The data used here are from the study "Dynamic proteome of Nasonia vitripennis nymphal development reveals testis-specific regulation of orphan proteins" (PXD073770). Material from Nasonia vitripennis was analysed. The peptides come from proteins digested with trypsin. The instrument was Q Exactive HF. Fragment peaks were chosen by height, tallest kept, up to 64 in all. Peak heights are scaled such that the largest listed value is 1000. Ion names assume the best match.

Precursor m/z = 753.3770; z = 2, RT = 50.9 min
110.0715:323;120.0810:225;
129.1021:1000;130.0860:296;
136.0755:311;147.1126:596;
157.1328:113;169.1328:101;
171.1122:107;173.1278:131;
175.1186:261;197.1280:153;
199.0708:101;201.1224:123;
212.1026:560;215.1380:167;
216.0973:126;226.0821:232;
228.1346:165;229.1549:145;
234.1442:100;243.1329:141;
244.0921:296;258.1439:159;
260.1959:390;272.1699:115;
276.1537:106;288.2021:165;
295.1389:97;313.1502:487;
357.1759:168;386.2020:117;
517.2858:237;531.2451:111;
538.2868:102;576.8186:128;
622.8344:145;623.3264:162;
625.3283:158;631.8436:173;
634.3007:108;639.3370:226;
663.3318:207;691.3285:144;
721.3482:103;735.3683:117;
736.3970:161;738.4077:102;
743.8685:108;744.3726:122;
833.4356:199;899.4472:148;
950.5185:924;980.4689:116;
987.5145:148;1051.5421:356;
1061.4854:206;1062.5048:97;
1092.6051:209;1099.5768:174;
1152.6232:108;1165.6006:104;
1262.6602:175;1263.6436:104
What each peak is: 147.1126: y1, 260.1959: y2, 538.2868: y4, 639.3370: y5, 950.5185: y8, 1165.6006: y10, 1262.6602: y11, 244.0921: b2, 129.1021: y1-H2O, 130.0860: y1-NH3, 517.2858: y9-H2O 2+, 622.8344: y11-H2O 2+, 623.3264: y11-NH3 2+, 226.0821: b2-H2O, 216.0973: a2, 313.1502: a3, 744.3726: parent-H2O 2+, 691.3285: internal PTITYD, 136.0755: Imm-Y
Interpretation: ENPNTPTITYDIK, 0.99
Mods: none; Error: -1.0 ppm; Share of listed intensity explained: 46%; Cleavages seen: 7 of 12; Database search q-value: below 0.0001; Species: Nasonia vitripennis; Observed mass: 1504.739 Da; Residues whose order the peaks leave open: E1-N2, N4-T5, P6-I8, Y10-D11